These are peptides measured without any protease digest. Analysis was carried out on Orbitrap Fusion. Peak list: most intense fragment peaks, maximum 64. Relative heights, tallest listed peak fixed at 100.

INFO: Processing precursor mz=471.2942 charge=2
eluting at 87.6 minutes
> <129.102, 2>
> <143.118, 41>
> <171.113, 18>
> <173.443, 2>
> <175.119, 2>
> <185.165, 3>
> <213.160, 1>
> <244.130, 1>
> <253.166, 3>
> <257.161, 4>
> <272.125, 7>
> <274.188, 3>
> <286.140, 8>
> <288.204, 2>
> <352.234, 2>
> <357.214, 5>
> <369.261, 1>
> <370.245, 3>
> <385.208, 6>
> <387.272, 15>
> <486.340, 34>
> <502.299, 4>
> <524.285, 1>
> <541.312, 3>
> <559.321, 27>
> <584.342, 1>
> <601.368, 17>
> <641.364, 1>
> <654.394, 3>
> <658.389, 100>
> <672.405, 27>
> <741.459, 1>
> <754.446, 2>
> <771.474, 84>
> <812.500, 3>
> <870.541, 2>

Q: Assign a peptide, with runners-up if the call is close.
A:
1. AVIGDVIRV, probability 0.99

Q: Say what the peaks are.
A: 274.188 is y2 | 387.272 is y3 | 486.340 is y4 | 601.368 is y5 | 658.389 is y6 | 771.474 is y7 | 870.541 is y8 | 171.113 is b2 | 257.161 is y2-NH3 | 369.261 is y3-H2O | 370.245 is y3-NH3 | 584.342 is y5-NH3 | 641.364 is y6-NH3 | 754.446 is y7-NH3 | 143.118 is a2 | 185.165 is int. VI-CO | 213.160 is int. VI | 272.125 is int. GDV | 286.140 is int. IGD | 385.208 is int. VIGD

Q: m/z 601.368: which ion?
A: That peak, m/z 601.368, is y5: the last 5 residues (DVIRV), charge 1+.

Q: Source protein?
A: Nucleolar RNA helicase 2 (DDX21, Q9NR30), residues 425 to 433.

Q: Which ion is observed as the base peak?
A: Identity of m/z 658.389: y6 - the last 6 residues (GDVIRV), charge 1+.